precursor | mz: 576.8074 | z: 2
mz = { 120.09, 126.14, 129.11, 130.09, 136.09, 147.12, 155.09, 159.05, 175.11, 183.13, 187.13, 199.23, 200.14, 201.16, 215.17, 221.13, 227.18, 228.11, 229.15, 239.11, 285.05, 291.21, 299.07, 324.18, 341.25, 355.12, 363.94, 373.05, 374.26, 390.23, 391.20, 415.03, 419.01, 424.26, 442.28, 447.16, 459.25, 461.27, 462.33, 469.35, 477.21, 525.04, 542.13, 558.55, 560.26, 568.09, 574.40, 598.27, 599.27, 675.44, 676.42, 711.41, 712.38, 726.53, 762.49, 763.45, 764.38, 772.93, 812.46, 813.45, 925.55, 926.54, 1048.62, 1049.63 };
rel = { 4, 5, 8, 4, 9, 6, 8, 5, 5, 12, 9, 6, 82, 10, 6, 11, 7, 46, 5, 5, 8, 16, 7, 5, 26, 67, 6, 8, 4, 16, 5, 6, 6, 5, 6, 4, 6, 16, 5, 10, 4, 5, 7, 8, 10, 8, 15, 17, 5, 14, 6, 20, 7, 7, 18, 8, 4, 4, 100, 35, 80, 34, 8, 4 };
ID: NLITLEMYR (firm)
Modifications: none; Formula: C51H85N13O15S; Calculated monoisotopic mass: 1151.6009 Da; Mass error: -0.5 ppm; Share of listed intensity explained: 54%; Bonds covered: 6 of 8; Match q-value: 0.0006; Protein match: Carboxyl-terminal protease (Ccel_0290, B8I597); Protein positions: 168-176; Protein's organism: Ruminiclostridium cellulolyticum; Measured neutral mass: 1151.600 Da; Order not shown by the fragments: N1-L2, M7-Y8
Annotation: Y immonium (136.09); y1 (175.11); a2 (200.14); b2 (228.11); b3-NH3 (324.18); b3 (341.25); b4-H2O (424.26); b4 (442.28); y3 (469.35); y4 (598.27); y4 13C (599.27); y5 (711.41); y5 13C (712.38); y6 (812.46); y6 13C (813.45); y7 (925.55); y7 13C (926.54)

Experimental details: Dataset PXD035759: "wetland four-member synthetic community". Proteins were digested with trypsin. Which instrument and fragmentation? LTQ Orbitrap Elite and HCD. The fragment scans are low resolution (about ±0.5 m/z).